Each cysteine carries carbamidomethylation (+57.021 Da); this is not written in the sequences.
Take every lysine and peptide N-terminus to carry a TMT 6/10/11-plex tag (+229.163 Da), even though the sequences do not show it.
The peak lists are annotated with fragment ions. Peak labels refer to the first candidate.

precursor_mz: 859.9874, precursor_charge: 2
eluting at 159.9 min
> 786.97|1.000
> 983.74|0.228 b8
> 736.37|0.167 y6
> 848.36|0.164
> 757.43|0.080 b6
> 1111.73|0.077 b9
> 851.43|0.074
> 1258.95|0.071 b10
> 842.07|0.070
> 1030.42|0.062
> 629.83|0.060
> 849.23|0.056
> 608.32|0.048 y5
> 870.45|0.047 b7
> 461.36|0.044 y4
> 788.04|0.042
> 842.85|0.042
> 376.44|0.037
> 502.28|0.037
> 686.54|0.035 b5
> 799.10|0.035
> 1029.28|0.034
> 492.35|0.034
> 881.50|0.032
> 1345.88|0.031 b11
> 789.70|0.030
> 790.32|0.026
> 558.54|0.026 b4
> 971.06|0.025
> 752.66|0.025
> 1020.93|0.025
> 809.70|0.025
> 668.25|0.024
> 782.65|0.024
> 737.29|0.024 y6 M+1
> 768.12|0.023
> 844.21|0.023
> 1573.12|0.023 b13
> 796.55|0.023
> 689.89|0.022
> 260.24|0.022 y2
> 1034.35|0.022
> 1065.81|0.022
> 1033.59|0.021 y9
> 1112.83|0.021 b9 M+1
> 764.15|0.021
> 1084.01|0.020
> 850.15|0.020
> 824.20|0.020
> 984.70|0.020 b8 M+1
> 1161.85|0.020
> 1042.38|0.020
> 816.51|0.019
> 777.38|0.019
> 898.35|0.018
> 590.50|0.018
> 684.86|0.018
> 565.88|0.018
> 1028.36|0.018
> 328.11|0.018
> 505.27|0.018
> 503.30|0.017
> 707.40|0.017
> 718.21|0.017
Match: SAGLQALIQFSNIQ (confident)
Modifications: only the fixed ones | Chemical formula: C74[13C]4H128N19[15N]O23 | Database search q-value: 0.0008 | Protein: Polypyrimidine tract-binding protein 3 (PAPYR_3350, A0ABQ8USK8) | Taxon: Paratrimastix pyriformis | Termini: one end was not made by the enzyme | Order not shown by the fragments: S1-L4

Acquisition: The specimen is from Paratrimastix pyriformis. Conditions of this sample: material: cells; tmt channels: differential centrifugation subcellular fractions (LOPIT). Enzyme used for proteolysis: trypsin. MS instrument: Orbitrap Fusion | fragmentation: CID. Fragment masses are of low resolution, good to about 0.5 m/z.